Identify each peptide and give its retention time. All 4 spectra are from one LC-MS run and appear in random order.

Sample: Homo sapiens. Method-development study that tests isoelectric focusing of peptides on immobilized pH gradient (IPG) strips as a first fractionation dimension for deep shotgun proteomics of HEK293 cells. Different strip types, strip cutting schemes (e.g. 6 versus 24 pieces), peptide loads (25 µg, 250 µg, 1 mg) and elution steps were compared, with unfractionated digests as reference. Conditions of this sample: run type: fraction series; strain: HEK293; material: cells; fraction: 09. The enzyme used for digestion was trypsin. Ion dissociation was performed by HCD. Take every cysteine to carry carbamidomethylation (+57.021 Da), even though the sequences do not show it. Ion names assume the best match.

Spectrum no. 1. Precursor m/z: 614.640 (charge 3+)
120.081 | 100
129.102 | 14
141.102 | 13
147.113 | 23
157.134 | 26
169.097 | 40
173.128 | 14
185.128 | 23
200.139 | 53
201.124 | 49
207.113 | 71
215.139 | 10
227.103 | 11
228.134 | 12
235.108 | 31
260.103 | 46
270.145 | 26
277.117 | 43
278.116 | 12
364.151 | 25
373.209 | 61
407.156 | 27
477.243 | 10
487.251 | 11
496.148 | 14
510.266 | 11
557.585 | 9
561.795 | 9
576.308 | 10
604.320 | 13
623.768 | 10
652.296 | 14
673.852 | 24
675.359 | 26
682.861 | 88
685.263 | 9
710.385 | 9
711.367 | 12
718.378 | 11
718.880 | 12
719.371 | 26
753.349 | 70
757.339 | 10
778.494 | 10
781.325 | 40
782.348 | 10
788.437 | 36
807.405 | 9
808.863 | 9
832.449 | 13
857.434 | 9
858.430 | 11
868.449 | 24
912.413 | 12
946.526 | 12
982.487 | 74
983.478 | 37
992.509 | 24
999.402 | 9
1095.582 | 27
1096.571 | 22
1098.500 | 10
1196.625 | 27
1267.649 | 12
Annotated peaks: 120.081 imm. F; 129.102 y1-H2O; 147.113 y1; 260.103 b2-H2O; 270.145 PAT internal; 278.116 b2; 373.209 y3; 407.156 b3; 477.243 LHPE internal; 510.266 y4; 673.852 y13-H2O 2+; 682.861 y13 2+; 710.385 y6; 718.378 y14 2+; 718.880 y14 2+ 13C; 868.449 y8; 982.487 y9; 1095.582 y10; 1196.625 y11; 1267.649 y12
Interpretation: (carb)-SFEAPATINSASLHPEK
Assignment confidence: 99%
Elution time: 21.8 minutes

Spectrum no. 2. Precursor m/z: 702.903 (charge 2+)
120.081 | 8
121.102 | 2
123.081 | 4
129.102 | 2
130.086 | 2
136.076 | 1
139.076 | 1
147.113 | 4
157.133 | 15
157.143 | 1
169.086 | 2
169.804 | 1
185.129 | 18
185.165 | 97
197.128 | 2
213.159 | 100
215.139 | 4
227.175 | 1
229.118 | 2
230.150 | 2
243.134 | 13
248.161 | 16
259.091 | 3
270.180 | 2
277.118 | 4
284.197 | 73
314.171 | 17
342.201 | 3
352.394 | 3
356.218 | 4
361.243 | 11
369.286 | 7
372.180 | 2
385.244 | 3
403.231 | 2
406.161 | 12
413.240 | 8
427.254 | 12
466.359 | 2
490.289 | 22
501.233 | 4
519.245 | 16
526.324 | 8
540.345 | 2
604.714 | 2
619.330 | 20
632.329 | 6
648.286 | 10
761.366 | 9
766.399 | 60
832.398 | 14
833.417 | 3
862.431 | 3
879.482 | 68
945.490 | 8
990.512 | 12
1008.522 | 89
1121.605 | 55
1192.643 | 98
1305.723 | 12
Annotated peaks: 120.081 imm. F; 129.102 y1-H2O; 130.086 y1-NH3; 147.113 y1; 157.133 LA-CO internal; 185.129 LA internal; 185.165 a2; 197.128 IT-H2O internal; 213.159 b2; 215.139 IT internal; 230.150 y2-H2O; 243.134 LE internal; 248.161 y2; 259.091 EQ(deam) internal; 277.118 FE internal; 284.197 b3; 314.171 ALE internal; 356.218 LEL internal; 361.243 y3; 406.161 FEQ(deam) internal; 427.254 LALE internal; 490.289 y4; 519.245 ELFE internal; 526.324 b5; 619.330 y5; 766.399 y6; 879.482 y7; 990.512 y8-H2O; 1008.522 y8; 1121.605 y9; 1192.643 y10; 1305.723 y11
Interpretation: VLALELFEQ(deam)ITK
Assignment confidence: 99%
Elution time: 34.2 minutes

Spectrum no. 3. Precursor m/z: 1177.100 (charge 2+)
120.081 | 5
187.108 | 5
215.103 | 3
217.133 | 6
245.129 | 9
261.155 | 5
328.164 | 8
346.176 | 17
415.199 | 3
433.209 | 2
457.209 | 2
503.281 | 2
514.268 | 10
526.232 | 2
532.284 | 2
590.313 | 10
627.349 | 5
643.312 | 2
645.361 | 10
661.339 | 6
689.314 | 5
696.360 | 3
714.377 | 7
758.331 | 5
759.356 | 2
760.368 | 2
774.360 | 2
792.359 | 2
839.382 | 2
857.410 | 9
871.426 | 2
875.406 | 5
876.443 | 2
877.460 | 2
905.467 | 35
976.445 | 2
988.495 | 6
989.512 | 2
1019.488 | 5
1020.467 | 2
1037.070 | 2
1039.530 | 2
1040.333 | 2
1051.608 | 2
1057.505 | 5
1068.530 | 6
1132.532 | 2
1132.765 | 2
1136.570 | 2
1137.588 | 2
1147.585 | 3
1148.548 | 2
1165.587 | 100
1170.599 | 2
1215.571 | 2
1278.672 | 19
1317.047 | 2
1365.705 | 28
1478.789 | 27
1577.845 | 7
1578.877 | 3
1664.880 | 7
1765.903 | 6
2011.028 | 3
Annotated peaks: 120.081 imm. F; 187.108 a2; 215.103 b2; 217.133 PF-CO internal; 245.129 PF internal; 261.155 y2; 328.164 PFT-H2O internal; 346.176 PFT internal; 433.209 PFTS internal; 503.281 y4; 590.313 y5; 645.361 PFTSVL internal; 661.339 y6; 689.314 b6; 758.331 b7-H2O; 857.410 b8-H2O; 875.406 b8; 905.467 y8; 988.495 b9; 1057.505 b10-H2O; 1068.530 y9; 1147.585 y10-H2O; 1148.548 y10-NH3; 1165.587 y10; 1170.599 b11-H2O; 1278.672 y11; 1365.705 y12; 1478.789 y13; 1577.845 y14; 1664.880 y15; 1765.903 y16
Interpretation: N(deam)VEPFTSVLSLPYPFASEINK
Assignment confidence: 99%
Elution time: 34.3 minutes

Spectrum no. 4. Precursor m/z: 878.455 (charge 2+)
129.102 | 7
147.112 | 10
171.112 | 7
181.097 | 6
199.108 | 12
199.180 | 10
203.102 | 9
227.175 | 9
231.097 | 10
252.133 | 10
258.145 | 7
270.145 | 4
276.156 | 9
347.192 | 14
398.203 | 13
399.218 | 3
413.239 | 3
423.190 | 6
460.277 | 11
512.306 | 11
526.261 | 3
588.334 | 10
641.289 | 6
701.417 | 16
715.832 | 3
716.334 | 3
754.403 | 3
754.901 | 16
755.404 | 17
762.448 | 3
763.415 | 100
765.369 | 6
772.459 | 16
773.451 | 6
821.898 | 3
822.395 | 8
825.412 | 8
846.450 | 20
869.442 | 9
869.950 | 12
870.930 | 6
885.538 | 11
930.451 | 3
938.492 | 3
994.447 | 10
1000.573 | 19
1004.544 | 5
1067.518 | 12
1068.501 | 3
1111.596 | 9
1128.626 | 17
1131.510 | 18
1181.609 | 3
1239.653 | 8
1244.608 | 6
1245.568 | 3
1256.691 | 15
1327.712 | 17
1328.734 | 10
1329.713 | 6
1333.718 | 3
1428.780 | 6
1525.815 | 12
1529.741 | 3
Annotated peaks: 129.102 y1-H2O; 147.112 y1; 171.112 PT-CO internal; 181.097 PT-H2O internal; 199.108 PT internal; 203.102 a2; 231.097 b2; 252.133 PTA-H2O internal; 258.145 y2-H2O; 270.145 PTA internal; 276.156 y2; 347.192 y3; 398.203 PTAQ internal; 413.239 N(deam)LAL internal; 460.277 y4; 526.261 PTAQQ internal; 588.334 y5; 641.289 PTAQQN(deam) internal; 701.417 y6; 754.403 y14-H2O 2+; 754.901 y14-NH3 2+; 755.404 y14-NH3 2+ 13C; 763.415 y14 2+; 772.459 y7; 869.442 p-H2O 2+; 869.950 p-NH3 2+; 885.538 y8; 1000.573 y9; 1111.596 y10-NH3; 1128.626 y10; 1239.653 y11-NH3; 1256.691 y11; 1327.712 y12; 1428.780 y13; 1525.815 y14
Interpretation: TEPTAQQN(deam)LALQLAEK
Assignment confidence: 98%
Elution time: 23.3 minutes